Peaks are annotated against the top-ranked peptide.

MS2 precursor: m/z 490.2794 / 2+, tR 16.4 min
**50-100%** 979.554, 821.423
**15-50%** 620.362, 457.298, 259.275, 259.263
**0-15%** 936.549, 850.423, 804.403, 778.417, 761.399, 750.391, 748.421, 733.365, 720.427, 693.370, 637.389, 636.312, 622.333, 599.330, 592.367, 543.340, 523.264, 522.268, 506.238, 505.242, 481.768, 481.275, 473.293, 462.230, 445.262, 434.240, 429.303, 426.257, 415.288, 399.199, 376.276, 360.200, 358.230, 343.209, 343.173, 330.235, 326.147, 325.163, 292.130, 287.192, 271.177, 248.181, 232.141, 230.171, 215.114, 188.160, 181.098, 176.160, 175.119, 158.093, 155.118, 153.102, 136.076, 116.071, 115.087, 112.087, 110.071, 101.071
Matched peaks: 979.554 -> precursor | 457.298 -> b3 | 620.362 -> b4 | 358.230 -> b2 | 136.076 -> immonium Y | 175.119 -> y1 | 230.171 -> tag ion | 429.303 -> a3 | 748.421 -> b5 | 158.093 -> y1-NH3 | 592.367 -> a4 | 330.235 -> a2 | 523.264 -> y4 | 693.370 -> y6 | 622.333 -> y5 | 506.238 -> y4-NH3 | 720.427 -> a5 | 101.071 -> immonium Q | 481.768 -> precursor-NH3^2 | 215.114 -> y2-NH3 | 287.192 -> b1 | 112.087 -> immonium R-NH3 | 232.141 -> y2 | 343.173 -> y3-NH3 | 360.200 -> y3 | 481.275 -> precursor-H2O^2
Top candidate: (tmt)-GAVYQGR
Assignment confidence: 0.99
Theoretical neutral mass: 978.5450 Da; Error: -0.7 ppm; Matched intensity: 54%; Backbone bonds with an ion: 6 of 6; Species: Bacillus subtilis; Measured neutral mass: 978.544 Da; Residues the ladder does not order: none

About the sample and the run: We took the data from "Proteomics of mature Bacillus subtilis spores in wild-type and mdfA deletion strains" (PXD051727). The specimen is from Bacillus subtilis PY79. The sample: strain: PY79; material: mature spores; extract: high pH reversed-phase peptide fraction; fraction: 2. The proteins had been digested by trypsin. Run on Orbitrap Fusion.